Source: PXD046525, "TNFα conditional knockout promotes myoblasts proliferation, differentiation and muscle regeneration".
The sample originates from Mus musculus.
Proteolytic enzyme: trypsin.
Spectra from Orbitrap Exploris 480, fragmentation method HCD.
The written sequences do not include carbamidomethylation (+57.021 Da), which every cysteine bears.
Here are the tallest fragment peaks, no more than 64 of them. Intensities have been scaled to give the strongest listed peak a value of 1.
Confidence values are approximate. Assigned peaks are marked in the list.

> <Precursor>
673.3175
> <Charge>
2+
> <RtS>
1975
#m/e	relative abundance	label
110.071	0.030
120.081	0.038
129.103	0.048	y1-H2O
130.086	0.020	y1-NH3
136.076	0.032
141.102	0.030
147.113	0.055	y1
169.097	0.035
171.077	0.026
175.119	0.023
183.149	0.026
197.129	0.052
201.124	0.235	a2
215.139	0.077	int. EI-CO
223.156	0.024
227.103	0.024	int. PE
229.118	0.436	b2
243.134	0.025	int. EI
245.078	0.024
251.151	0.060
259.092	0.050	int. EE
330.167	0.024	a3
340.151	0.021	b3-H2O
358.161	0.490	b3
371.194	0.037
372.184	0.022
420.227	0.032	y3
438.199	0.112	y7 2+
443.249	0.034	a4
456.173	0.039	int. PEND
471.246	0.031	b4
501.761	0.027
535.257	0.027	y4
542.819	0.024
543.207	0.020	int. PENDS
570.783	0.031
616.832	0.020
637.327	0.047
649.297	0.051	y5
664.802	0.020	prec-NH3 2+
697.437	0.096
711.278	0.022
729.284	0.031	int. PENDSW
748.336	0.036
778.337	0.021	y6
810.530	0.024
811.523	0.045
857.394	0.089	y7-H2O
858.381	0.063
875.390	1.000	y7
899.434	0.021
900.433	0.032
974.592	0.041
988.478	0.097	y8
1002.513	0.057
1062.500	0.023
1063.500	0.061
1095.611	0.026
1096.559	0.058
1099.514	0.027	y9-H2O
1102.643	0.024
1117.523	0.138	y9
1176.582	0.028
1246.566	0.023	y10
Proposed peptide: VEEIPENDSWK
Estimated confidence: 99%
Formula: C59H88N14O22; Calculated monoisotopic mass: 1344.6198 Da; Precursor error: +0.5 ppm; Explained intensity: 72%; Bond coverage: 9 of 10; Protein match: GDP-fucose protein O-fucosyltransferase 4 (Fut11, Q8BHC9); Organism: Mus musculus; Neutral mass: 1344.620 Da; Stretches of unproven order: S9-W10